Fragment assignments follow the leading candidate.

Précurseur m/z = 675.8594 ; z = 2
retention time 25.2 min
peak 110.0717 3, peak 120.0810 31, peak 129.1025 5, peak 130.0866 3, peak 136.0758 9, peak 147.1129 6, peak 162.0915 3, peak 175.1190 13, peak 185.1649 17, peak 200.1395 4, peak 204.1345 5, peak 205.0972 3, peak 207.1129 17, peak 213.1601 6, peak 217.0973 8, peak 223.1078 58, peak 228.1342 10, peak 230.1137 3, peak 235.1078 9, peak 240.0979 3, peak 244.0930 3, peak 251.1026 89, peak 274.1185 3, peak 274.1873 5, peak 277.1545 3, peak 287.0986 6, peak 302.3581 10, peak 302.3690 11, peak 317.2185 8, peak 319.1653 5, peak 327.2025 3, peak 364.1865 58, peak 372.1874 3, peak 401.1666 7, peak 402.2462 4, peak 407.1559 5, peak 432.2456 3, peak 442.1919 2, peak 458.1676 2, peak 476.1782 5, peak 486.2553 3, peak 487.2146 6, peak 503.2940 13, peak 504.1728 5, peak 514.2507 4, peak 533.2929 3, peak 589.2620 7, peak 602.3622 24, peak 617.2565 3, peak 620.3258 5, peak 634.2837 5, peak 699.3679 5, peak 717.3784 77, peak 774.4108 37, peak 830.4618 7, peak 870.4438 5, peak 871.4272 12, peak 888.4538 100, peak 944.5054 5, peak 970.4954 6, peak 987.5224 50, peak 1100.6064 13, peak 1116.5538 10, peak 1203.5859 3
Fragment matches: 175.12 [y1], 274.19 [y2], 402.25 [y3], 503.29 [y4], 602.36 [y5], 774.41 [y7], 888.45 [y8], 987.52 [y9], 1100.61 [y10], 251.10 [b2], 364.19 [b3], 870.44 [y8-H2O], 871.43 [y8-NH3], 970.50 [y9-NH3], 223.11 [a2], 185.16 [int(LV-CO)], 200.14 [int(QV-CO)], 213.16 [int(LV)], 228.13 [int(QV)], 230.11 [int(TQ)], 277.15 [int(YL)], 287.10 [int(NGD)], 327.20 [int(LVN)], 136.08 [immonium Y]
Call: SYLVNGDVTQVR - strong, 90%
Modifications: none
Chemical formula: C58H95N17O20
Calculated mass: 1349.6939 Da
Intensity explained: 64%
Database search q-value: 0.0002
From protein: LPS-assembly protein LptD (lptD, Q5ZYR4)
Protein positions: 715-726
Cleavage: one end was not made by the enzyme

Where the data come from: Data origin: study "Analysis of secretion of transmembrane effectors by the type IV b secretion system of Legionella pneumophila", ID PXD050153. The sample was prepared from Legionella pneumophila. Proteins were digested with trypsin. Mass spectrometer Q Exactive, fragmentation HCD.